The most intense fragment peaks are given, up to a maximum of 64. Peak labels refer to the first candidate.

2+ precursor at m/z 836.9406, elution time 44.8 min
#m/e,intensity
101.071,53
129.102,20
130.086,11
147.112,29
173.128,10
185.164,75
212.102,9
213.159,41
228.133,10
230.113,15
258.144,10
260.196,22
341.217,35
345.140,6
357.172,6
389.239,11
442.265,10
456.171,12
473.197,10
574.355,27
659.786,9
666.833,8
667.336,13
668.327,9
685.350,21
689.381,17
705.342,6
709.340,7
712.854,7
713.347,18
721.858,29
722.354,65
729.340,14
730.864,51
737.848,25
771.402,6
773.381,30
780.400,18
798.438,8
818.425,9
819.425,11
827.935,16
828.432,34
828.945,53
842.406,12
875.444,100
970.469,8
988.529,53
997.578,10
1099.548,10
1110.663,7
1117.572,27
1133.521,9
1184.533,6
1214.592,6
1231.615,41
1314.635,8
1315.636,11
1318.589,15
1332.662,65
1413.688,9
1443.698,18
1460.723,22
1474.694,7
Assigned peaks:
147.112,y1
260.196,y2
389.239,y3
574.355,y5
689.381,y6
818.425,y7
875.444,y8
988.529,y9
1117.572,y10
1231.615,y11
1332.662,y12
666.833,y12++
1460.723,y13
730.864,y13++
780.400,y14++
213.159,b2
341.217,b3
442.265,b4
685.350,b6
798.438,b7
1413.688,b13
129.102,y1-H2O
130.086,y1-NH3
1214.592,y11-NH3
1315.636,y12-NH3
1443.698,y13-NH3
721.858,y13-H2O++
722.354,y13-NH3++
667.336,b6-H2O
668.327,b6-NH3
185.164,a2
827.935,prec-H2O++
828.432,prec-NH3++
212.102,internal QT-H2O
228.133,internal VQ
230.113,internal QT
345.140,internal TNE
473.197,internal QTNE
101.071,Imm-Q
Sequence: LVQTNEIGEDGKEIK
Chance of being right: 0.99
Molecular formula: C71H121N19O27
Calculated mass: 1671.8679 Da
Matched intensity: 77%
Backbone bonds with an ion: 13 of 14
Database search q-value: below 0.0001
Order not fixed by the main ion series: G11-K12
Apparently also in the isolation window: SIGVGQYQHDVDQTK (2+), giving b3 258.144, y6 705.342, b9 970.469, y9 1133.521, y13 1474.694

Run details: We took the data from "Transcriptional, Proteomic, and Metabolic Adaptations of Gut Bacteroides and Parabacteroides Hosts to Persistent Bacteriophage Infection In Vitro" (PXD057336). Digest: trypsin. Data were collected with HCD fragmentation on Orbitrap Exploris 480.